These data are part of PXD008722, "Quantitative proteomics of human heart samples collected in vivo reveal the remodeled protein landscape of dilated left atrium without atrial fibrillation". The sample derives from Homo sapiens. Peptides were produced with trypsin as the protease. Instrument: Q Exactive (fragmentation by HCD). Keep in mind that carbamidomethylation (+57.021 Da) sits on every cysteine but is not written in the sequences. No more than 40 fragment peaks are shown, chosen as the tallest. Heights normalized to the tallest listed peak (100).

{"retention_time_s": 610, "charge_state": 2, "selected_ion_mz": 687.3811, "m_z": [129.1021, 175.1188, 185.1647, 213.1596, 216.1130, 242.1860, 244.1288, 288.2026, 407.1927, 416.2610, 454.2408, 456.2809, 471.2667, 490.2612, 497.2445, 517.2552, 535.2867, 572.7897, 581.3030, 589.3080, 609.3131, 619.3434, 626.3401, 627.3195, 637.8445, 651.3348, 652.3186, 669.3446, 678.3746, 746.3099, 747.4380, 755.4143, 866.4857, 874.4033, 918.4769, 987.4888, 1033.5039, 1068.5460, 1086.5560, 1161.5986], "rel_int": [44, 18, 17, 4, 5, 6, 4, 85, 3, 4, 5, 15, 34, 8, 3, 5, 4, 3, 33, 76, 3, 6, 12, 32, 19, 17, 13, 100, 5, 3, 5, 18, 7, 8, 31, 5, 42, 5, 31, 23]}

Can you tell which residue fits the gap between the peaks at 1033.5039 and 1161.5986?
The gap amounts to 128.0947; the matching residue is lysine (K) at residue mass 128.0950.

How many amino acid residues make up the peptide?
Peptide length = 11 residues.

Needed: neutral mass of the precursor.
The value is 1372.748 Da, the product of (m/z − 1.00728) and 2.

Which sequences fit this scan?
VLKDYKHSDLR (very strong)

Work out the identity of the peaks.
y1 (175.1188), a2 (185.1647), b2 (213.1596), int. LK (242.1860), int. KD (244.1288), y2 (288.2026), int. KDY (407.1927), b4 (456.2809), y4 (490.2612), y8²⁺ (517.2552), int. KDYK (535.2867), y9-NH3²⁺ (572.7897), y9²⁺ (581.3030), y5-H2O (609.3131), b5 (619.3434), y5 (627.3195), y10²⁺ (637.8445), prec-H2O²⁺ (678.3746), b6 (747.4380), y6 (755.4143), b7-H2O (866.4857), y7 (918.4769), y8 (1033.5039), b9-H2O (1068.5460), b9 (1086.5560), y9 (1161.5986)

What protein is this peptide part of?
Adenylyl cyclase-associated protein 2 (CAP2, P40123), residues 170 to 180.

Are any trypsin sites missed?
Yes, 2; the enzyme did not cut after K3 and K6.

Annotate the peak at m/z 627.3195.
The ion y5 accounts for m/z 627.3195: the last 5 residues (HSDLR), charge 1+.